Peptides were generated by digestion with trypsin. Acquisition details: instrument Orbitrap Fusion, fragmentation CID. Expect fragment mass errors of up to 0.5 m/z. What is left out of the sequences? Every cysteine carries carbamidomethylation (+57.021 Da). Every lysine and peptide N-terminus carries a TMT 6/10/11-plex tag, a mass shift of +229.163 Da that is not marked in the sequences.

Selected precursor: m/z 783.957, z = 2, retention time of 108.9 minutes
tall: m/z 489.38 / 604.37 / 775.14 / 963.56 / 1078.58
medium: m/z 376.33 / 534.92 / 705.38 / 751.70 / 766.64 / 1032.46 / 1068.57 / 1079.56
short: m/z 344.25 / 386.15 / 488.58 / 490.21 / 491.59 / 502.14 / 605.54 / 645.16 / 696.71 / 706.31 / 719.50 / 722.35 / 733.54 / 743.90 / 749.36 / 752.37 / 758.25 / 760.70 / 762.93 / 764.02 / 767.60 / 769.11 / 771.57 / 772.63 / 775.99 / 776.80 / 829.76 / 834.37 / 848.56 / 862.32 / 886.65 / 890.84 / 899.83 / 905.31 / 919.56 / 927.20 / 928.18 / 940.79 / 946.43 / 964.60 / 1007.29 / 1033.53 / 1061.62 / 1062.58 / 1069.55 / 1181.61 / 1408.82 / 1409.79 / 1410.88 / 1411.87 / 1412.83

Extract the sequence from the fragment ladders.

The precursor at m/z 783.957 with charge 2+ has a neutral mass of 1565.899 Da.

y series, C-terminal residue first, counted from water plus a proton (19.018):
y1 376.33: +357.31 = K(+229.16)
y2 489.38: +113.05 = L/I
y3 604.37: +114.99 = D
y4 719.50: +115.13 = D
y6 1068.57: +349.07 = a gap (could be W + Y, in either order)
y7 1181.61: +113.04 = L/I
Taking the last y ion from MH+ leaves 385.30 = R with the terminal +229.16

Start at 1.007 (a proton) and follow the b series from the N-terminus:
b1 386.15: +385.14 = R with the terminal +229.16
b ion 848.56: +462.41 = a gap, not read here
b ion 963.56: +115.00 = D
b ion 1078.58: +115.02 = D
Going from the last b ion to the whole peptide (MH+ minus water): 470.32 = a gap (could be K(+229.16) + L/I, in either order)

Result: RL[gap 349.07]DDLK, incomplete where a mass is shown. Leu and Ile weigh the same, so both are written L.

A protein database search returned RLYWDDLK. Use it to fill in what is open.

349.07 Da is YW, whose residues add up to 349.143.
Peptide mass: 1565.897 Da (calculated).

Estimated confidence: very strong
Fragment ions: 376.33 (y1) | 386.15 (b1) | 489.38 (y2) | 490.21 (y2 isotope) | 534.92 (y6²⁺) | 604.37 (y3) | 605.54 (y3 isotope) | 719.50 (y4) | 775.14 (parent-H2O²⁺) | 848.56 (b4) | 946.43 (b5-NH3) | 963.56 (b5) | 964.60 (b5 isotope) | 1061.62 (b6-NH3) | 1062.58 (b6-NH3 isotope) | 1068.57 (y6) | 1069.55 (y6 isotope) | 1078.58 (b6) | 1079.56 (b6 isotope) | 1181.61 (y7)